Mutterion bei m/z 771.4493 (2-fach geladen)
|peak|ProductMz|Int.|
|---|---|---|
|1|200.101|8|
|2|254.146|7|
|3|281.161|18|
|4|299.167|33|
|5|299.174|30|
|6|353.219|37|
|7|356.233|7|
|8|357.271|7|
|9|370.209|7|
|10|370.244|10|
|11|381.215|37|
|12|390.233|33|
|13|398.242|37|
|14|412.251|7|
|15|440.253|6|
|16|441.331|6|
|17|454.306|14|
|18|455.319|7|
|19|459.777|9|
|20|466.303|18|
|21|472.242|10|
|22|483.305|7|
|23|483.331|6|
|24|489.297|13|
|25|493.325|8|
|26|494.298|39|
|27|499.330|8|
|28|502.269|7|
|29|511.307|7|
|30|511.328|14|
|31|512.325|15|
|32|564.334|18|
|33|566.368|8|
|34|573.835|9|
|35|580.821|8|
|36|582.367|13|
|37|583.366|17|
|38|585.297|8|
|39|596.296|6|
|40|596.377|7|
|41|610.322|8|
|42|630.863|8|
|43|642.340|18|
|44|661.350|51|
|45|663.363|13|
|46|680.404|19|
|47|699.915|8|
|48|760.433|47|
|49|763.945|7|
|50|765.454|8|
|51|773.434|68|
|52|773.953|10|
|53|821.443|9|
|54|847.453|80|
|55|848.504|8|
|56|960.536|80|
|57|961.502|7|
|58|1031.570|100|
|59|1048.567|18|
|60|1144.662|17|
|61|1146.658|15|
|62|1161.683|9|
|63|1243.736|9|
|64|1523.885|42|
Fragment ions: 390.233: y4 | 489.297: y5 | 661.350: y7 | 760.433: y8 | 847.453: y9 | 960.536: y10 | 1031.570: y11 | 1144.662: y12 | 1243.736: y13 | 200.101: b2 | 299.174: b3 | 398.242: b4 | 511.328: b5 | 582.367: b6 | 281.161: b3-H2O | 381.215: b4-NH3 | 494.298: b5-NH3 | 765.454: b8-NH3 | 370.244: a4 | 483.331: a5
Potential peptides:
  QAVVLALSVGDVATAK	confident
Modifications: none | Chemical formula: C68H120N18O22 | Share of listed intensity explained: 53% | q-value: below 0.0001 | Taxon: Caulobacter vibrioides | Measured neutral mass: 1540.884 Da | Stretches of unproven order: Q1-A2, G10-D11, A13-K16

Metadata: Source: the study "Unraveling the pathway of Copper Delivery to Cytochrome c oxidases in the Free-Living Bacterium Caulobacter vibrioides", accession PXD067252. The sample was sourced from Caulobacter vibrioides NA1000. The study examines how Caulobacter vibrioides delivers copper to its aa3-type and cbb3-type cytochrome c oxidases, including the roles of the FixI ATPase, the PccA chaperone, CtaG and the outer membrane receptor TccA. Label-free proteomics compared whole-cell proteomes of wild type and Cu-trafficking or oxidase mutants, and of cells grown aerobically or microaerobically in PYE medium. Conditions of this sample: strain: NA1000; material: whole cells. For digestion, trypsin was used. Recorded on timsTOF Pro.